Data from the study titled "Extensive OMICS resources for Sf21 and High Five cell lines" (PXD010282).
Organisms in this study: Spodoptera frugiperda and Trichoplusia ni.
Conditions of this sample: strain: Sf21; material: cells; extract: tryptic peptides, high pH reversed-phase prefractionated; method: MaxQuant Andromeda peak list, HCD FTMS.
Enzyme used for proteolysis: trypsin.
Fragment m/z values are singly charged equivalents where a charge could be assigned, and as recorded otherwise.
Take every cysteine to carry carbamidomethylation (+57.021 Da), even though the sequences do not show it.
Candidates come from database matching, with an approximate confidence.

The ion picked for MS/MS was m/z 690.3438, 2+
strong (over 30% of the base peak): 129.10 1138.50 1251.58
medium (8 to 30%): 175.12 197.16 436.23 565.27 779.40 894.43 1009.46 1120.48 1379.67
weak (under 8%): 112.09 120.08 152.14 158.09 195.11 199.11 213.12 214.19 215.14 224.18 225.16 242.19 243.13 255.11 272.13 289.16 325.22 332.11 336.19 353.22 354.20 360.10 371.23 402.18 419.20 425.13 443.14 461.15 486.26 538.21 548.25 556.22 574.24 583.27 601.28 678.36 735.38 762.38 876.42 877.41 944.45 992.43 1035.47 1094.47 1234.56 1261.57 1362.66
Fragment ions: 112.09 immonium R-NH3 | 120.08 immonium F | 158.09 y1-NH3 | 175.12 y1 | 214.19 a2 | 215.14 int. TI | 224.18 b2-H2O | 225.16 b2-NH3 | 242.19 b2 | 243.13 int. IE | 272.13 y2-NH3 | 289.16 y2 | 332.11 int. DDT | 353.22 b3-H2O | 354.20 b3-NH3 | 360.10 int. EDD | 371.23 b3 | 419.20 y3-NH3 | 436.23 y3 | 461.15 int. EDDT | 486.26 b4 | 548.25 y4-NH3 | 565.27 y4 | 583.27 b5-H2O | 601.28 b5 | 678.36 y5 | 762.38 y6-NH3 | 779.40 y6 | 876.42 y7-H2O | 877.41 y7-NH3 | 894.43 y7 | 944.45 b8 | 992.43 y8-NH3 | 1009.46 y8 | 1120.48 y9-H2O | 1138.50 y9 | 1234.56 y10-NH3 | 1251.58 y10 | 1379.67 p
Best match: KIEDDTIEFNR, near certain, 99%
Elemental formula: C59H94N16O22
Calculated monoisotopic mass: 1378.6729 Da
Explained intensity: 66%